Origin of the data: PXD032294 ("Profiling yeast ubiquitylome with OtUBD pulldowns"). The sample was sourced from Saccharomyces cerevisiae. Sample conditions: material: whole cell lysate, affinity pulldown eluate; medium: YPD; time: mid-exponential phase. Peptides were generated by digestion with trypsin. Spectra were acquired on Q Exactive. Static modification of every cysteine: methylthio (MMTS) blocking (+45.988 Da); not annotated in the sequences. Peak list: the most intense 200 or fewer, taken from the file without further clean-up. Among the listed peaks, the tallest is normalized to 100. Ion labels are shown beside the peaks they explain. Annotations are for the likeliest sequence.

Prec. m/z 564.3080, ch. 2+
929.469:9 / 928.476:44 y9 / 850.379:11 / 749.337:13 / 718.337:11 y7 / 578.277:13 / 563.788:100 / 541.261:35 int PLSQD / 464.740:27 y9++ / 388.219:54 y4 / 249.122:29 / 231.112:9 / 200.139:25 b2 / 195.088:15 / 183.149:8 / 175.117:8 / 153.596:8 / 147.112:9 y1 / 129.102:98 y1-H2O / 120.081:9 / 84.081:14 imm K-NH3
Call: AKPLSQDPGSK
ID confidence: strong, 90%
Formula: C48H82N14O17
Calculated monoisotopic mass: 1126.5982 Da
Precursor mass error: +2.8 ppm
Explained intensity: 58%
Protein match: tRNA (guanine-N(7)-)-methyltransferase (TRM8, Q12009)
Taxon: Saccharomyces cerevisiae
Order taken from the database: A1-K2, P3-L4, S5-D7, P8-S10